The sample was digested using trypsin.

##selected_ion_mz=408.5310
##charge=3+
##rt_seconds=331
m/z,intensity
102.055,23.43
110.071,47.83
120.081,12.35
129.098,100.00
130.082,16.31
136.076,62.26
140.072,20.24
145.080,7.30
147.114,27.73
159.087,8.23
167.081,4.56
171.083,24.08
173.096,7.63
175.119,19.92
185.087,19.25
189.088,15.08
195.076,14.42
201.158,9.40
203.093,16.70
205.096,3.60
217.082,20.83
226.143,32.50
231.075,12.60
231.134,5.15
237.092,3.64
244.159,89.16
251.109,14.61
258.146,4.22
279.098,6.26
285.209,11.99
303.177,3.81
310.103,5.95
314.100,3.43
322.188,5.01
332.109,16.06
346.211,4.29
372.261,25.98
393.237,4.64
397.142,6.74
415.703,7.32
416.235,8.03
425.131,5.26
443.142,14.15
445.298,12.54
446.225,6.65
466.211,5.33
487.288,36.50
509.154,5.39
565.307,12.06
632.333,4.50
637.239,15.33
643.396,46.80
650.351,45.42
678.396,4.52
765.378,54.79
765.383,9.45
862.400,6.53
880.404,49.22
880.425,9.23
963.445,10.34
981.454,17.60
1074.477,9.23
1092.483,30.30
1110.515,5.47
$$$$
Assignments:
147.114 → y1+ +K
372.261 → y3+ +KP
487.288 → y4+ +D
650.351 → y5+ +Y
765.378 → y6+ +D
880.404 → y7+ +D
981.454 → y8+ +T
862.400 → y7-H2O+
963.445 → y8-H2O+
1092.483 → y9-H2O+
314.100 → internal-TDD-H2O
332.109 → internal-TDD
509.154 → internal-DDYD
102.055 → immonium E
136.076 → immonium Y
Call: IETDDYDKPK (prob. 99%)
Mods: none
Elemental formula: C53H82N12O21
Calculated monoisotopic mass: 1222.5717 Da
Cleavages seen: 7 of 9
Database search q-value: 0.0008
Precursor neutral mass: 1222.571 Da